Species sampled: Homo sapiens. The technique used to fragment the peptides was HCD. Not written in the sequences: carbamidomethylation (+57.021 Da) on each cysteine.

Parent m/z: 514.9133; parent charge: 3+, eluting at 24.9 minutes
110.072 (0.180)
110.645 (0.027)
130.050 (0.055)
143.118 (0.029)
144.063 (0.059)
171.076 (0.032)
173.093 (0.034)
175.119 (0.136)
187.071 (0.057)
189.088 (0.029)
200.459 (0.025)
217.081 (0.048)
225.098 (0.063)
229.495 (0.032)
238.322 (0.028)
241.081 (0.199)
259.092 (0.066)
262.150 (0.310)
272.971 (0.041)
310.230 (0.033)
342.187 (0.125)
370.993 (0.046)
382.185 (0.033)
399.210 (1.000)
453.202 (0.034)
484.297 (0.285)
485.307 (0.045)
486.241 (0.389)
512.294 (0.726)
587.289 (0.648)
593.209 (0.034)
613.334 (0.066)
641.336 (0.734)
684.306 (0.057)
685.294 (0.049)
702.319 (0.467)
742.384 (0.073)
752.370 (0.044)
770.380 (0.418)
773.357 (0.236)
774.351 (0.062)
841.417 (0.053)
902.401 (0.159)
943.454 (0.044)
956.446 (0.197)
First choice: RGQGLEEADTSHSR 99%
Molecular formula: C60H99N23O25
Mass error: -0.1 ppm
Matched intensity: 91%
Cleavages seen: 10 of 13
From protein: Nesprin-4 (SYNE4, Q8N205)
Protein positions: 284-297
Precursor neutral mass: 1541.718 Da
Order not fixed by the main ion series: R1-Q3, S11-H12
Fragment assignments: {"H immonium": 110.072, "int. TS-H2O": 171.076, "y1": 175.119, "int. AD": 187.071, "int. TS": 189.088, "int. DT": 217.081, "int. SH": 225.098, "int. EE-H2O": 241.081, "int. EE": 259.092, "y2": 262.150, "b3": 342.187, "b4-NH3": 382.185, "b4": 399.210, "a5": 484.297, "y4": 486.241, "b5": 512.294, "y5": 587.289, "b6": 641.336, "y6-H2O": 684.306, "y6-NH3": 685.294, "y6": 702.319, "a7": 742.384, "b7-H2O": 752.370, "b7": 770.380, "y7": 773.357, "b8": 841.417, "y8": 902.401, "b9": 956.446}